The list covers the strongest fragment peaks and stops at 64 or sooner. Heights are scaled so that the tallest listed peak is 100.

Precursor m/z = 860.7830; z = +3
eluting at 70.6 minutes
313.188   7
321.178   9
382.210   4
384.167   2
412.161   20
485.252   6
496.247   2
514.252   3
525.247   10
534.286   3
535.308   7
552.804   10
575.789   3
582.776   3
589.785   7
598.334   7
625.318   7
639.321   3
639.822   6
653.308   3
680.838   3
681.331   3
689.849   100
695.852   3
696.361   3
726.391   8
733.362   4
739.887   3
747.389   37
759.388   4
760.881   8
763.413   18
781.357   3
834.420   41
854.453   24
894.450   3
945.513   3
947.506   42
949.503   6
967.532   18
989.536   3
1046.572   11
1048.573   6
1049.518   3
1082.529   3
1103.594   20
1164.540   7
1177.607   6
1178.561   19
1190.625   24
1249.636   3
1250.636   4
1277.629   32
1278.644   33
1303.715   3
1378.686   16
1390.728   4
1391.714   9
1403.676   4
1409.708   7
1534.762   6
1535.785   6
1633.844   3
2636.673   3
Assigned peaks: {"947.506": "y9", "834.420": "y8", "747.389": "y7", "1277.629": "b12", "1190.625": "y12", "1103.594": "y11", "1178.561": "b11", "1046.572": "y10", "321.178": "y3", "535.308": "y5", "589.785": "b11^2+", "1534.762": "b15", "1390.728": "b13", "1250.636": "a12 isotope", "733.362": "b6", "514.252": "internal-PDTIS", "639.321": "b12^2+", "1303.715": "y13", "1249.636": "a12", "695.852": "b13^2+", "1633.844": "b16"}
Peptide call: IDYQGRPSGGFVISGVLSPDTISSK
Estimated probability: 0.90
Molecular formula: C114H182N30O38
Monoisotopic mass: 2579.3231 Da
Mass error: +1.6 ppm
Explained intensity: 41%
Bonds covered: 11 of 24
Protein: Centromere protein C (CENPC, Q03188)
Observed mass: 2579.327 Da
Residues the ladder does not order: I1-R6, P7-F11, P19-D20, T21-I22, S23-K25

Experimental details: The sample analysed here came from Homo sapiens. Sample conditions: strain: U2OS; treatment: hydroxyurea; time: 2 h; extract: His10-SUMO-2 conjugate purification (denaturing). Protein digestion was performed with trypsin. How were the ions fragmented? By HCD.